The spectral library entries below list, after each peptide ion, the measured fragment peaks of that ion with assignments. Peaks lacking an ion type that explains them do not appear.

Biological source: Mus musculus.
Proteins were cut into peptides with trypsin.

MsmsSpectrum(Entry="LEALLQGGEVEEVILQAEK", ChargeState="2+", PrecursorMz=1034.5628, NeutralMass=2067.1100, mz=[314.170, 427.255, 243.133, 1400.725, 588.333, 399.259, 1529.795, 347.194, 475.248, 701.422, 1512.754, 1511.752, 1058.571, 242.151, 1157.643, 1528.791, 147.112, 1343.693], intensity=[100, 43, 42, 37, 29, 20, 17, 17, 16, 16, 15, 15, 14, 13, 12, 12, 10, 10], ann=["b3", "b4", "b2", "y13", "y5", "a4", "y14+i", "y3", "y4", "y6", "y14-NH3+i", "y14-NH3", "y9", "int(LQ)", "y10", "y14", "y1", "y12"])
How sure: firm